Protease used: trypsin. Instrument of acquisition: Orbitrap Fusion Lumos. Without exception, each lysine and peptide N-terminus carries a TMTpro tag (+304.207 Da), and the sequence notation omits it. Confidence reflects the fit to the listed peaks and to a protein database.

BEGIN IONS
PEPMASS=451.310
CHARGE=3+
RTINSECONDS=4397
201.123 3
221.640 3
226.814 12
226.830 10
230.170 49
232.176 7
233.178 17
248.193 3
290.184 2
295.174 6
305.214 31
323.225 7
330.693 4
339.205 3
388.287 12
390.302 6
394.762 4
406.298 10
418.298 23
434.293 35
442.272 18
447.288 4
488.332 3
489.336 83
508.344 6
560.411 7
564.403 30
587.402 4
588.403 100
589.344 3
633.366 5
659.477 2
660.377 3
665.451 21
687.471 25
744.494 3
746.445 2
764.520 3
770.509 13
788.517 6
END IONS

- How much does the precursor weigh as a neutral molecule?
  The expression (m/z − 1.00728) × 3 evaluates to 1350.908 Da.

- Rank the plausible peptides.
  LAVVTIK
Assignment confidence: 95%

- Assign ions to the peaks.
  int. VT = 201.123 | tag ion = 305.214 | a1 = 390.302 | b1 = 418.298 | y1-NH3 = 434.293 | b2 = 489.336 | a3 = 560.411 | y2 = 564.403 | b3 = 588.403 | a4 = 659.477 | y3 = 665.451 | b4 = 687.471 | y4 = 764.520 | b5-H2O = 770.509 | b5 = 788.517

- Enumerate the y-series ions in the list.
  y2, y3 and y4.